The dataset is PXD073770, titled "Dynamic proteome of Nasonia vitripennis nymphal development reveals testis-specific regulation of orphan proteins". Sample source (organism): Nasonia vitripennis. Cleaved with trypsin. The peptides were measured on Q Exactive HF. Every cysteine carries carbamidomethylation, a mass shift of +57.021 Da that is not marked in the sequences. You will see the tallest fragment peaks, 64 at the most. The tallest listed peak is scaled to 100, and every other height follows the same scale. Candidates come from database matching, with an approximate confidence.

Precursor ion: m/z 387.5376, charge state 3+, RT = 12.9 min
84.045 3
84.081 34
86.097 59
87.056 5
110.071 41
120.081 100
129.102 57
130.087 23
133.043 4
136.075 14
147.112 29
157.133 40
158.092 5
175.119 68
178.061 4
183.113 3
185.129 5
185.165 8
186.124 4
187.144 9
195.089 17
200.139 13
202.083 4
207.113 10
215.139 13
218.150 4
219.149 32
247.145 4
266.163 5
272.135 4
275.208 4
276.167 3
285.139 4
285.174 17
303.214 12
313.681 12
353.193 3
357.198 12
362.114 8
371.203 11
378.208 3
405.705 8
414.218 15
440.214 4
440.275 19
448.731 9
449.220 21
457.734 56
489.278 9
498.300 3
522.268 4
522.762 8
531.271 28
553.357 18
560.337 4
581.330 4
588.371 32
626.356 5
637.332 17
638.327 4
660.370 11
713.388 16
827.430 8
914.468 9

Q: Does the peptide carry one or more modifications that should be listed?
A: No, nothing to report.

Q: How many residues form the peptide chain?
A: It contains 9 residues.

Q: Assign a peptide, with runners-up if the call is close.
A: VFSNCIHKR
How sure: 99%
Competing matches: n/a

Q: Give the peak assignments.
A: 84.081 -> immonium K-NH3 | 86.097 -> immonium L/I | 87.056 -> immonium N | 110.071 -> immonium H | 120.081 -> immonium F | 133.043 -> immonium C(cam) | 158.092 -> y1-NH3 | 175.119 -> y1 | 202.083 -> SN internal | 219.149 -> a2 | 247.145 -> b2 | 266.163 -> HK internal | 303.214 -> y2 | 357.198 -> y5++ | 362.114 -> SNC internal | 405.705 -> y6-NH3++ | 414.218 -> y6++ | 440.275 -> y3 | 448.731 -> y7-H2O++ | 449.220 -> y7-NH3++ | 457.734 -> y7++ | 522.268 -> y8-H2O++ | 522.762 -> y8-NH3++ | 531.271 -> y8++ | 553.357 -> y4 | 713.388 -> y5 | 827.430 -> y6 | 914.468 -> y7

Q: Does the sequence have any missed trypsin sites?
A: 1 found, after K8.